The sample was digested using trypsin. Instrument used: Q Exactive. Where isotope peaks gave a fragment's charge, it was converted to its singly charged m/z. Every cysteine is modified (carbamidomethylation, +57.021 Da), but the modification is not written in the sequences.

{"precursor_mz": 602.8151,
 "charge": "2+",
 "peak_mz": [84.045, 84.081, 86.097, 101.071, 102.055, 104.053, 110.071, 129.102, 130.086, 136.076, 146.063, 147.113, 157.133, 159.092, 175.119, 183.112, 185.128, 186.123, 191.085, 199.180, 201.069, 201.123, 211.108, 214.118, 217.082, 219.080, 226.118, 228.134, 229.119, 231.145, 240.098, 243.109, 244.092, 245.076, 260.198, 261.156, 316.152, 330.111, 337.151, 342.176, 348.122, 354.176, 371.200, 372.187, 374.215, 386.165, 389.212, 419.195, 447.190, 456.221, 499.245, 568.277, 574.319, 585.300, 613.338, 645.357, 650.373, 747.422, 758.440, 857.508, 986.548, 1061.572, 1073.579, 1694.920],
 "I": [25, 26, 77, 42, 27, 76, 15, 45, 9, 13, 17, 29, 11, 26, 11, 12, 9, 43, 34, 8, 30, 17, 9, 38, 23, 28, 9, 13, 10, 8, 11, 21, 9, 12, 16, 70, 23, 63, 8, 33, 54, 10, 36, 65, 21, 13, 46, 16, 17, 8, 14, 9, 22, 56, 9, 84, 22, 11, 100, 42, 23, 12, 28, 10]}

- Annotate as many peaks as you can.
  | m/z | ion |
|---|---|
| 147.113 | y1 +K |
| 260.198 | y2 +I |
| 574.319 | y5 +NAE |
| 645.357 | y6 +A |
| 758.440 | y7 +I |
| 857.508 | y8 +V |
| 986.548 | y9 +E |
| 1073.579 | y10 +S |
| 219.080 | b2 +MS |
| 348.122 | b3 +E |
| 447.190 | b4 +V |
| 129.102 | y1-H2O |
| 130.086 | y1-NH3 |
| 201.069 | b2-H2O |
| 330.111 | b3-H2O |
| 191.085 | a2 |
| 419.195 | a4 |
| 157.133 | int(IA-CO) |
| 185.128 | int(IA) |
| 201.123 | int(EV-CO) |
| 211.108 | int(EV-H2O) |
| 217.082 | int(SE) |
| 229.119 | int(EV) |
| 316.152 | int(SEV) |
| 386.165 | int(ANAE) |
| 84.045 | imm(E-H2O) |
| 84.081 | imm(K-NH3) |
| 86.097 | imm(L/I) |
| 102.055 | imm(E) |
| 104.053 | imm(M) |

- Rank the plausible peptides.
  MSEVIANAEIK
Estimated probability: 0.99
Runners-up: none

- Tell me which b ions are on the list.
  b2, b3 and b4.

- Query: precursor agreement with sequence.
  Theoretical m/z 602.8157; mass error -1.1 ppm.